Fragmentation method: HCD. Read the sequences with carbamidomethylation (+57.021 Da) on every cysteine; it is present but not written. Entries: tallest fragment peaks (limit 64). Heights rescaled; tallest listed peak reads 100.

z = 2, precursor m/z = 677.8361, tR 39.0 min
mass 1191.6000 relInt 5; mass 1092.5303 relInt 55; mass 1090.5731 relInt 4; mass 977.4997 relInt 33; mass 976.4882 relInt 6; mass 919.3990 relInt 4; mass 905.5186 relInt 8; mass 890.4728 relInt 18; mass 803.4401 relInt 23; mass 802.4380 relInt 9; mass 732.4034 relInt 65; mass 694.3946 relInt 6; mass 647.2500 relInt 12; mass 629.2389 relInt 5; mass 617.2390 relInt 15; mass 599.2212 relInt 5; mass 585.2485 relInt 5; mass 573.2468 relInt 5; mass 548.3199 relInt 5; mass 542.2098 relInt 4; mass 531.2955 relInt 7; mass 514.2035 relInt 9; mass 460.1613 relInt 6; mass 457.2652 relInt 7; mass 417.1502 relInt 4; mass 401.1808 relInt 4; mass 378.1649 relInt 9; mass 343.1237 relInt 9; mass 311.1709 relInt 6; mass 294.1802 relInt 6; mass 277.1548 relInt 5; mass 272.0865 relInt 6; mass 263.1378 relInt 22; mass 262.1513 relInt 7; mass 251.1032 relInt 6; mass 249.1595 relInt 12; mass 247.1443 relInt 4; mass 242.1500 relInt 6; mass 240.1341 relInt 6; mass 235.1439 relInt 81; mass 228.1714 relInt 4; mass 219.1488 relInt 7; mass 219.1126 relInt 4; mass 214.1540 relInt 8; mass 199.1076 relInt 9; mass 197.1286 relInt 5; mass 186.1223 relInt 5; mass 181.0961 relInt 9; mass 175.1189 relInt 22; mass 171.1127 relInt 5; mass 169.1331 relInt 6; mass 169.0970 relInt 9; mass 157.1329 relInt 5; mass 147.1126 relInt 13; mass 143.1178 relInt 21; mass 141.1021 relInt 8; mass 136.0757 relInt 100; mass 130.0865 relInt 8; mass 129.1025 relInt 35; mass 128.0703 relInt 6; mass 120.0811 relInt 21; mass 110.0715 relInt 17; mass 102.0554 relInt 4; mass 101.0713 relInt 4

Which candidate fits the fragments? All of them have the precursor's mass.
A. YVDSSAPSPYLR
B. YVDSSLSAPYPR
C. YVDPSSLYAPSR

YVDSSAPSPYLR, labeled A.

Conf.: 99%
Peak labels:
immonium Y: 136.0757
internal AP-28: 141.1021
internal AP: 169.0970
y1: 175.1189
a2: 235.1439
internal YL-28: 249.1595
b2: 263.1378
internal YL: 277.1548
b3: 378.1649
y4-17: 531.2955
y4: 548.3199
y6: 732.4034
y7: 803.4401
y8: 890.4728
y9: 977.4997
y10: 1092.5303
y11: 1191.6000